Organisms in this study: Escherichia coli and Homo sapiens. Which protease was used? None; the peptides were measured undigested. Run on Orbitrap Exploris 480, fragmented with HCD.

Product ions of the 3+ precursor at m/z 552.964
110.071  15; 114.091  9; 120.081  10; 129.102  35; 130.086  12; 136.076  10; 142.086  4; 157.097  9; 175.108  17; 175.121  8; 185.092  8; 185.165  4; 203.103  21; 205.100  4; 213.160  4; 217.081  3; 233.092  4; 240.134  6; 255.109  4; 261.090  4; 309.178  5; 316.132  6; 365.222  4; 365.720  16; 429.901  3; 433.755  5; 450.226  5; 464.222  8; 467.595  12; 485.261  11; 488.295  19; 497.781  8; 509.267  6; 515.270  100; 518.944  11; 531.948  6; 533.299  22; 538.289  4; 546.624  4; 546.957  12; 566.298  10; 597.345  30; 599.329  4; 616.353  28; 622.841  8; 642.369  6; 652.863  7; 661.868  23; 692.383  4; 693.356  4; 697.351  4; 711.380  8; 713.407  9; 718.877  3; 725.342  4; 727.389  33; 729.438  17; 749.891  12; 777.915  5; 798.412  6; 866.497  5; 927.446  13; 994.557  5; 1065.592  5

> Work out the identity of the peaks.
ion	m/z
y6^2+	365.720
y10^2+	566.298
y11^2+ +L	622.841
y12^3+ +R	467.595
b1 +[Acetyl]-V	142.086
b6	711.380
b7 +S	798.412
b8 +E	927.446
y5-17	642.369
y6-17	713.407
y12-17^2+	692.383
y13-17^2+	749.891
a1	114.091
prec-18^3+	546.957

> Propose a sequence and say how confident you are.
{"[Acetyl]-VDRLANSEANTRRI": "99%"}